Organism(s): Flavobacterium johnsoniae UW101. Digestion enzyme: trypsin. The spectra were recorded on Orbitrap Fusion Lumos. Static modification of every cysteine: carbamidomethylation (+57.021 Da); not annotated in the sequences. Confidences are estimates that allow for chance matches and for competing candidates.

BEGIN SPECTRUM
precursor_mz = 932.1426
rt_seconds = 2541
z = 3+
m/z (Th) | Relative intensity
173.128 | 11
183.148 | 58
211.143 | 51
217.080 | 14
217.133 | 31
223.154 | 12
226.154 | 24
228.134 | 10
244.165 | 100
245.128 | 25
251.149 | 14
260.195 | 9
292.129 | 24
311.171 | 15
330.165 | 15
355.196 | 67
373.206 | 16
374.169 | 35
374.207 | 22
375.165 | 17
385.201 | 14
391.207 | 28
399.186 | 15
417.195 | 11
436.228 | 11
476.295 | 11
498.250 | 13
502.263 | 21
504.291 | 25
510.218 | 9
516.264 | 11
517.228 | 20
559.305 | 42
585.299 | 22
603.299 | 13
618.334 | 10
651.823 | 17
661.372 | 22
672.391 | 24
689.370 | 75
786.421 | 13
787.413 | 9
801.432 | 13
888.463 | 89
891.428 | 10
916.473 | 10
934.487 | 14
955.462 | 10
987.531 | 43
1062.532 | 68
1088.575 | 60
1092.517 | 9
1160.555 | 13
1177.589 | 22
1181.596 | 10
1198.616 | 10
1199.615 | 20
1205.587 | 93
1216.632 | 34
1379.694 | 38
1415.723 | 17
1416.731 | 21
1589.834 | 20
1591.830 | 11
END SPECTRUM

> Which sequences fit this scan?
1. GPVHINAPFEE(me)PLYQTVSELSVEPK (confidence 0.90)

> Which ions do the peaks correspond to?
244.165 -> y2, 1205.587 -> b11, 888.463 -> y8, 689.370 -> b7, 1062.532 -> b10, 355.196 -> y3-H2O, 1088.575 -> y10, 183.148 -> int. PL-CO, 211.143 -> int. PL, 987.531 -> y9, 559.305 -> y5, 1379.694 -> y12, 374.169 -> int. PFE, 1216.632 -> y11, 217.133 -> int. PF-CO, 391.207 -> b4, 245.128 -> int. PF, 504.291 -> b5, 672.391 -> y6, 226.154 -> a3, 292.129 -> int. YQ, 661.372 -> a7, 1177.589 -> a11, 374.207 -> int. PLY, 502.263 -> int. PLYQ, 1416.731 -> b13 13C, 1589.834 -> y14, 1199.615 -> y11-NH3, 517.228 -> int. PFEE(me), 1415.723 -> b13, 651.823 -> b12++, 373.206 -> y3, 330.165 -> int. SEL, 251.149 -> int. HI, 385.201 -> b8-NH3++, 217.080 -> int. SE, 801.432 -> y7, 786.421 -> b8, 603.299 -> b11++, 223.154 -> int. HI-CO, 476.295 -> a5, 436.228 -> int. HINA, 417.195 -> int. TVSE, 618.334 -> b6, 228.134 -> int. IN, 1198.616 -> y11-H2O

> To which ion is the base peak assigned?
The ion y2 gives the peak at m/z 244.165; it corresponds to the last 2 residues (PK), charge 1+.